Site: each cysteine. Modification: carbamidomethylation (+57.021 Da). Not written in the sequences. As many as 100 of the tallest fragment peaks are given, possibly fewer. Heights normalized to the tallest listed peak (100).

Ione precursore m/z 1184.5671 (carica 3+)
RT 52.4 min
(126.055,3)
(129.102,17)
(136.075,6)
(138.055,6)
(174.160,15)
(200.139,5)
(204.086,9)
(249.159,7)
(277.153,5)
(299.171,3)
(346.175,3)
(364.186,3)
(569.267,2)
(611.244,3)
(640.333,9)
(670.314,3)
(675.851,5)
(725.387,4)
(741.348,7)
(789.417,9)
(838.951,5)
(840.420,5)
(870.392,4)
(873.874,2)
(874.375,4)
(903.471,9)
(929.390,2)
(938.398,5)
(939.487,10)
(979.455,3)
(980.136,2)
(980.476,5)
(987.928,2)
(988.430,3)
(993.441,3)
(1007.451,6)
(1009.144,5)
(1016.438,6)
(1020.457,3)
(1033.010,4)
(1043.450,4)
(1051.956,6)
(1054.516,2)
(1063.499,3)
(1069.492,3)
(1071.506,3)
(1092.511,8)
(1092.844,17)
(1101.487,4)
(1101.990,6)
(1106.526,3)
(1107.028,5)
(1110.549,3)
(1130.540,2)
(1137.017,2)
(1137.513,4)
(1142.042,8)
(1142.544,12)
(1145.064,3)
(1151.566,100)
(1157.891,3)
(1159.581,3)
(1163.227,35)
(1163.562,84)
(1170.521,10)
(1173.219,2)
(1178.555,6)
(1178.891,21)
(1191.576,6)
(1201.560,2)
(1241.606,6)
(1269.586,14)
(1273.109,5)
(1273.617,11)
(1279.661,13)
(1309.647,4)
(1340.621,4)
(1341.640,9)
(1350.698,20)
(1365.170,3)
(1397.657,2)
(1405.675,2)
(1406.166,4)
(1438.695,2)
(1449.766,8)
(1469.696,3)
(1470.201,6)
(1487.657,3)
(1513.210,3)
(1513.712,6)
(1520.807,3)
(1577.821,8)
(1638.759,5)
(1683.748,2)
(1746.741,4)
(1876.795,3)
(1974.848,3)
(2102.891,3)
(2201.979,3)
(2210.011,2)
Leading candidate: YLSYSGAQHYVAM[Oxidation]SGDEVGAVAKPDVVATSGSYR 0.99
Mass error: +3.4 ppm; Explained intensity: 85%; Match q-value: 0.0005; Order not fixed by the main ion series: Y1-L2, G6-A7, S14-D16, S30-R34
Fragment ions:
- y(5), 569.267
- y(6), 670.314
- y(7), 741.348
- y(8), 840.420
- y(9), 939.487
- y(10), 1054.516
- y(11), 1151.566
- y(12), 1279.661
- y(12)++, 640.333
- y(13), 1350.698
- y(13)++, 675.851
- y(14), 1449.766
- y(14)++, 725.387
- y(15), 1520.807
- y(16), 1577.821
- y(16)++, 789.417
- y(17)++, 838.951
- y(18)++, 903.471
- y(21)++, 1033.010
- y(22)++, 1106.526
- y(23)++, 1142.042
- y(24)++, 1191.576
- y(25)++, 1273.109
- y(26)++, 1341.640
- y(27)++, 1405.675
- y(29)++, 1469.696
- y(30)++, 1513.210
- y(31)+++, 1063.499
- y(32)+++, 1092.511
- b(2), 277.153
- b(3), 364.186
- b(8), 870.392
- b(9), 1007.451
- b(10), 1170.521
- b(11), 1269.586
- b(12), 1340.621
- b(13), 1487.657
- b(16), 1746.741
- b(16)++, 873.874
- b(17)++, 938.398
- b(18), 1974.848
- b(18)++, 987.928
- b(19)++, 1016.438
- b(20), 2102.891
- b(20)++, 1051.956
- b(21), 2201.979
- b(21)++, 1101.487
- b(22)++, 1137.017
- b(27)++, 1406.166
- y(24)-CH4SO++, 1159.581
- y(26)-CH4SO++, 1309.647
- b(3)-H2O, 346.175
- b(17)-H2O++, 929.390
- b(20)-NH3++, 1043.450
- b(27)-NH3++, 1397.657
- a(2), 249.159
- a(9), 979.455
- parent-CH4SO+++, 1163.227
- parent-H2O+++, 1178.555
- parent-NH3+++, 1178.891
- int AK, 200.139
- int GAVA, 299.171
- immonium Y, 136.075
- b(16)++ 13C, 874.375
- b(18)++ 13C, 988.430
- y(32)+++ 13C, 1092.844
- b(21)++ 13C, 1101.990
- y(22)++ 13C, 1107.028
- b(22)++ 13C, 1137.513
- y(23)++ 13C, 1142.544
- parent-CH4SO+++ 13C, 1163.562
- y(25)++ 13C, 1273.617
- y(29)++ 13C, 1470.201
- y(30)++ 13C, 1513.712

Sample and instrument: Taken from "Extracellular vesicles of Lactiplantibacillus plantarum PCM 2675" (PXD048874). The proteins underwent trypsin digestion. Instrument used: Q Exactive HF.